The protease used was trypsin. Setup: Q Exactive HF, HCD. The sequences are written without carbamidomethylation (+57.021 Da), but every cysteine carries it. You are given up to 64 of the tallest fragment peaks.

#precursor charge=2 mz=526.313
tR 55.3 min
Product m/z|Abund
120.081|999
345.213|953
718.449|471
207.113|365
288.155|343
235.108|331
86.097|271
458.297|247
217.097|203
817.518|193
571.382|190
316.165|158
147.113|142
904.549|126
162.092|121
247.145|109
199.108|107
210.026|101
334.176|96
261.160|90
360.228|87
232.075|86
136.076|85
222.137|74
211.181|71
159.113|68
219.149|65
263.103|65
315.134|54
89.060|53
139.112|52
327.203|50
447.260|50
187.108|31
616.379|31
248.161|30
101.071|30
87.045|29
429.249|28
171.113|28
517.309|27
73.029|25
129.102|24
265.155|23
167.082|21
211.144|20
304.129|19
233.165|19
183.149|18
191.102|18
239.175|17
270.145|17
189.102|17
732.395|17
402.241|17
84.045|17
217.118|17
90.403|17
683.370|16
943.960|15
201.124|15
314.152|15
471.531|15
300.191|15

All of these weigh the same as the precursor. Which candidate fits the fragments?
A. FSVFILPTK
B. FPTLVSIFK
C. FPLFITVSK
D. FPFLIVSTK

Answer A: FSVFILPTK. b and y ion matches: 10 for A, 2 for B, 2 for C and 3 for D.

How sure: near certain, 99%
Interpreted peaks:
  120.081 imm(F)
  345.213 y3
  718.449 y6
  207.113 a2
  235.108 b2
  86.097 imm(L/I)
  458.297 y4
  217.097 b2-18
  817.518 y7
  571.382 y5
  316.165 b3-18
  147.113 y1
  904.549 y8
  247.145 internal VF
  199.108 internal PT
  334.176 b3
  261.160 internal FI
  360.228 internal VFI
  159.113 internal SV-28
  219.149 internal VF-28
  327.203 y3-18
  447.260 internal SVFI
  187.108 internal SV
  248.161 y2
  171.113 internal PT-28
  517.309 prec-18(2+)
  129.102 y1-18
  211.144 internal LP
  233.165 internal FI-28
  183.149 internal LP-28